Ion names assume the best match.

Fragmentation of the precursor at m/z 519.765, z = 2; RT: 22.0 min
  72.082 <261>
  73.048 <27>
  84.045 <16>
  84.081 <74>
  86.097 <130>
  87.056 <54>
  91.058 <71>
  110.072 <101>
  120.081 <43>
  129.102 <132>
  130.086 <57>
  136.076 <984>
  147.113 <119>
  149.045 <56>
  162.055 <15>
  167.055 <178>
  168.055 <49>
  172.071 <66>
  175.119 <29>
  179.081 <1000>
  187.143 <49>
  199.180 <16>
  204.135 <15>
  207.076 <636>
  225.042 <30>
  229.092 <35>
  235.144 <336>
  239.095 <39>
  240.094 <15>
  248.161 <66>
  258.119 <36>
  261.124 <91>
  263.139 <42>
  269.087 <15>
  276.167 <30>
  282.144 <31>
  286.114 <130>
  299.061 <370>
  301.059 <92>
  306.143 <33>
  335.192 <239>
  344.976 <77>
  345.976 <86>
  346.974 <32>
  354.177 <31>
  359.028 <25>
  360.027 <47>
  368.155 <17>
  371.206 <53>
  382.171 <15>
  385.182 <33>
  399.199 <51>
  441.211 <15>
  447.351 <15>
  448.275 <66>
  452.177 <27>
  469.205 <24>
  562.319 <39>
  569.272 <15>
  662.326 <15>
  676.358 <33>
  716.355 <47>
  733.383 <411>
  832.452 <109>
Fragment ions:
| m/z | ion |
|---|---|
| 147.113 | y1 +K |
| 248.161 | y2 +T |
| 335.192 | y3 +S |
| 448.275 | y4 +I |
| 562.319 | y5 +N |
| 676.358 | y6 +N |
| 733.383 | y7 +G |
| 832.452 | y8 +V |
| 207.076 | b1 +[Carbamyl]-Y |
| 306.143 | b2 +V |
| 129.102 | y1-H2O |
| 130.086 | y1-NH3 |
| 716.355 | y7-NH3 |
| 179.081 | a1 |
| 172.071 | GN internal |
| 229.092 | NN internal |
| 286.114 | GNN internal |
| 385.182 | VGNN internal |
| 399.199 | GNNI internal |
| 72.082 | V immonium |
| 84.081 | K-NH3 immonium |
| 86.097 | L/I immonium |
| 87.056 | N immonium |
| 136.076 | Y immonium |
What it could be:
* [Carbamyl]-YVGNNISTK [confident]
Molecular formula: C44H71N13O16
From protein: Protein 4.2 (EPB42, P16452)
Location: 413-421
Species: Homo sapiens
Precursor neutral mass: 1037.515 Da
Order not shown by the fragments: none

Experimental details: Sample: Homo sapiens. Sample conditions: material: lung tissue; clinical group: adjacent non-tumor lung; method: label-free LC-MS/MS, Q Exactive, basic reversed-phase fractionation; fraction: bRPLC fraction 04. Digestion of the proteins employed trypsin. Which fragmentation method? HCD.